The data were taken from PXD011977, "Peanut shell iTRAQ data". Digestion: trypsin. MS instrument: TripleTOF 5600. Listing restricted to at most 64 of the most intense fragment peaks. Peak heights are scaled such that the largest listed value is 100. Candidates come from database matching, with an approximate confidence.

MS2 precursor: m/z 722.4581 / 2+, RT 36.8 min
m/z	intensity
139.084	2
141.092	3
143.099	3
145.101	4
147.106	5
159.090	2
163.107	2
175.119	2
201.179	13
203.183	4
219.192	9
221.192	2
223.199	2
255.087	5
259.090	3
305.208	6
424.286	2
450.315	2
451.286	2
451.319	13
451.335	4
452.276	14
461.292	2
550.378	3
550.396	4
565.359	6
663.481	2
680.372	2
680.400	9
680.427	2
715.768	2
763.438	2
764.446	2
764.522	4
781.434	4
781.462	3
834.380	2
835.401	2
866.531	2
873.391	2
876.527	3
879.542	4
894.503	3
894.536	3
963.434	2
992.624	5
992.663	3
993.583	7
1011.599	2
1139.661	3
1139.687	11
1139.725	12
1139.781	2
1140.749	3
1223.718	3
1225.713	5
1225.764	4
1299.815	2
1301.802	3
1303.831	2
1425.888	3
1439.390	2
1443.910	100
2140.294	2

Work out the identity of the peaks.
y1 451.319 | y2 550.378 | y3 663.481 | y4 764.522 | y5 879.542 | y6 992.624 | b1 452.276 | b2 565.359 | b3 680.400 | b4 781.434 | b5 894.536 | b6 993.583 | b4-H2O 763.438 | b5-H2O 876.527 | a1 424.286 | a5 866.531

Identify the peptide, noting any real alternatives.
1) (itraq8)-FLDTLVK(itraq8) (high)

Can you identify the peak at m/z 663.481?
The peak at m/z 663.481 is assigned to y3, which represents the last 3 residues (LVK), charge 1+.

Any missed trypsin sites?
Missed sites: 0.

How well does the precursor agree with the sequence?
The m/z should be 722.4552 in theory, so the error is +4.0 ppm.

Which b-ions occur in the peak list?
b1, b2, b3, b4, b5 and b6.